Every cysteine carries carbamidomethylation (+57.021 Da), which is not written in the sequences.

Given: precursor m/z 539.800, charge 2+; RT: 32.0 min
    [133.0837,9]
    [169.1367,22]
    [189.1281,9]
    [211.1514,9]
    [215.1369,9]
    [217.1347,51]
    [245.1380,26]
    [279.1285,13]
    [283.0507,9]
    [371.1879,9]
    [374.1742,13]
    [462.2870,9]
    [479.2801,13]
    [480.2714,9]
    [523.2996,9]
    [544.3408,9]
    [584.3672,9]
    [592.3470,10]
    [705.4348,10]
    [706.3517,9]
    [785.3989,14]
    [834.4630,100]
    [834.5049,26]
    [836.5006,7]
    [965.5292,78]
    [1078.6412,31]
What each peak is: {"479.2801": "y4", "592.3470": "y5", "705.4348": "y6", "834.4630": "y7", "965.5292": "y8", "245.1380": "b2", "374.1742": "b3", "785.3989": "b7", "217.1347": "a2"}
Call: IMELINAFK (0.99)
Modified residues: none | Cleavages seen: 6 of 8 | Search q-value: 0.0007

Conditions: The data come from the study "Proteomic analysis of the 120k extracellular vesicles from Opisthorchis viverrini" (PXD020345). The biological material was derived from Opisthorchis viverrini. Cleaved with trypsin. Data were collected on TripleTOF 6600.